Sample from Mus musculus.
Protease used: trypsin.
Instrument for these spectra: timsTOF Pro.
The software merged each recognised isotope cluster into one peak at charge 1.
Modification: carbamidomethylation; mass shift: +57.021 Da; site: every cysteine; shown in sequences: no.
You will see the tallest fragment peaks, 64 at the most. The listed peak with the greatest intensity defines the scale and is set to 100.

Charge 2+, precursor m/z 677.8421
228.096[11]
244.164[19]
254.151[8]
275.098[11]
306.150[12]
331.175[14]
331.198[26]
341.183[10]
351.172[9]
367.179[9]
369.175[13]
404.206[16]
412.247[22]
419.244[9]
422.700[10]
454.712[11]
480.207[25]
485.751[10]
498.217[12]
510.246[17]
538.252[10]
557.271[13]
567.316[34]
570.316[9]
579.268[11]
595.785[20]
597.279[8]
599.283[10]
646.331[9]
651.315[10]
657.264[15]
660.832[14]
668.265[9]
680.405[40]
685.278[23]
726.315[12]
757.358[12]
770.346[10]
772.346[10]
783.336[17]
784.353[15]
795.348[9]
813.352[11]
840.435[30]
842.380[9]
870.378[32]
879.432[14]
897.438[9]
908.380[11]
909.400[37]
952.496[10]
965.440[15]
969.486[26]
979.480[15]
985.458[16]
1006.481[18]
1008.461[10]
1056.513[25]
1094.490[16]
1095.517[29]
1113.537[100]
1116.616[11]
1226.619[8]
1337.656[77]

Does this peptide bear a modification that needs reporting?
The answer is no.

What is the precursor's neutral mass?
Taking the proton mass 1.00728 off the m/z and then multiplying by 2 gives 1353.670 Da.

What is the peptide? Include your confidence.
QLGSECLHVSPK
Certainty: very strong
Competing matches: none found

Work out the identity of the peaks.
244.16 y2 +PK | 331.20 y3 +S | 567.32 y5 +HV | 680.41 y6 +L | 840.44 y7 +C | 969.49 y8 +E | 1056.51 y9 +S | 1113.54 y10 +G | 557.27 y10++ | 1226.62 y11 +L | 412.25 y4-H2O | 1095.52 y10-H2O | 369.18 b4-NH3 | 498.22 b5-NH3 | 657.26 b6-H2O | 770.35 b7-H2O | 908.38 b8-NH3 | 1006.48 b9-H2O | 1094.49 b10-NH3 | 595.79 b11-H2O++ | 510.25 int. CLHV

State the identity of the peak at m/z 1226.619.
m/z 1226.619 corresponds to y11, i.e. the last 11 residues (LGSECLHVSPK), charge 1+.

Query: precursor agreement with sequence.
The calculated m/z comes out at 677.8428, for an error of -1.1 ppm.